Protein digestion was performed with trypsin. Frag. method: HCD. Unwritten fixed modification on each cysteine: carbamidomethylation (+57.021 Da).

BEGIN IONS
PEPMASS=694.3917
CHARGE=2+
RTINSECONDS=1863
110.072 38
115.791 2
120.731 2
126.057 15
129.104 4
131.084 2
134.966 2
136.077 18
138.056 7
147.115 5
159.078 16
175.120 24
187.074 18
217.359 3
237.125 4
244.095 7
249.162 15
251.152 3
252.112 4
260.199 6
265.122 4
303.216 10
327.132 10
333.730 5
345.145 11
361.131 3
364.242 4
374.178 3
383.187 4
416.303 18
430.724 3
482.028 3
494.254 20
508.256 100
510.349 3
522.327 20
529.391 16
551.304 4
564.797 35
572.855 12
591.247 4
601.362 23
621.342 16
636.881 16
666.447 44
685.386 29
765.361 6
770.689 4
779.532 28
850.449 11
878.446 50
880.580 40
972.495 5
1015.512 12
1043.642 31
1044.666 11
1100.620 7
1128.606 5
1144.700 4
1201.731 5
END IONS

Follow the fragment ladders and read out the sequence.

With a charge of 2+, the precursor at m/z 694.3917 amounts to 1386.769 Da as a neutral molecule.

y series | from C-terminus | start H2O + H+ (19.018):
y1 175.120: +156.102 = R
y2 303.216: +128.096 = K
y3 416.303: +113.087 = L/I
y4 529.391: +113.088 = L/I
y5 666.447: +137.056 = H
y6 779.532: +113.085 = L/I
y7 880.580: +101.048 = T
y8 1043.642: +163.062 = Y
y9 1144.700: +101.058 = T
y10 1201.731: +57.031 = G
Whole peptide (MH+) minus the last y ion: 186.05 = a gap that fits A + D, or E + G (order open)

Stepping through the b ions from the N-terminus, beginning from a proton (1.007):
b ion 187.074: +186.067 = a gap that fits W, or A + D, or E + G (order open)
b ion 244.095: +57.021 = G
b ion 345.145: +101.050 = T
b ion 972.495: +627.350 = a stretch of undetermined residues
From the final b ion to the whole peptide (MH+ minus water): 397.27 = a stretch of undetermined residues

Result: (186.067 Da)GTYTLHLLKR, incomplete where a mass is shown. I and L are not distinguished.

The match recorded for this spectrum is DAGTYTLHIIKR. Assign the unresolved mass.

186.067: DA, 186.064 by calculation
Calculated mass 1386.762 Da; observed 1386.769 Da.

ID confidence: near certain, 99%
Peak labels: 175.120 = y1+; 303.216 = y2+; 416.303 = y3+; 529.391 = y4+; 666.447 = y5+; 779.532 = y6+; 880.580 = y7+; 1043.642 = y8+; 522.327 = y8++; 1144.700 = y9+; 572.855 = y9++; 1201.731 = y10+; 601.362 = y10++; 636.881 = y11++; 187.074 = b2+; 244.095 = b3+; 345.145 = b4+; 972.495 = b9+; 327.132 = b4-H2O+; 591.247 = b6-H2O+; 159.078 = a2+; 685.386 = p-H2O++; 237.125 = int. TY-CO; 251.152 = int. LH; 265.122 = int. TY; 110.072 = Imm-H; 136.077 = Imm-Y